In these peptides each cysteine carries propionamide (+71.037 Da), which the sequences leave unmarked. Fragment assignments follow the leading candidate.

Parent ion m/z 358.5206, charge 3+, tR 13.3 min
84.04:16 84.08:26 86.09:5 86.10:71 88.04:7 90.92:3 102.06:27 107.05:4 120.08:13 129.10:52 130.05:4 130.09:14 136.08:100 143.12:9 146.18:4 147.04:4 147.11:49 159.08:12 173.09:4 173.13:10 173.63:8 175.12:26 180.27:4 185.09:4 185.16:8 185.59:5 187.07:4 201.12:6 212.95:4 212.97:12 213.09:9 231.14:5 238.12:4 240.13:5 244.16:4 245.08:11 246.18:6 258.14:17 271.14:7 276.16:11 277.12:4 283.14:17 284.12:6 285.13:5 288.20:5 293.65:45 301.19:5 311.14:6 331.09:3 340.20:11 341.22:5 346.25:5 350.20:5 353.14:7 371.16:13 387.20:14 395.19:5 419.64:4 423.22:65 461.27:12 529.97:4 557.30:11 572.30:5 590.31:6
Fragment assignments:
147.11: y1
346.25: y3
173.63: y3(2+)
461.27: y4
231.14: y4(2+)
590.31: y5
213.09: b2
284.12: b3
371.16: b4
129.10: y1-H2O
130.09: y1-NH3
572.30: y5-H2O
353.14: b4-H2O
185.09: a2
84.04: immonium E-H2O
84.08: immonium K-NH3
86.10: immonium L/I
88.04: immonium D
102.06: immonium E
Hits: {"PDASLEDAKK": 0.99}
Modifications: none; Molecular formula: C45H76N12O18; Bonds covered: 7 of 9; Organism: Bos taurus

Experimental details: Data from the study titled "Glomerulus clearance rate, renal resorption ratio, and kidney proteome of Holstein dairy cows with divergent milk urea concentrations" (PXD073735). The sample was sourced from Bos taurus. Conditions of this sample: strain: German Holstein; material: kidney cortex and medulla; medium: total mixed ration, 15% crude protein. Protease used: trypsin. The data come from Q Exactive HF.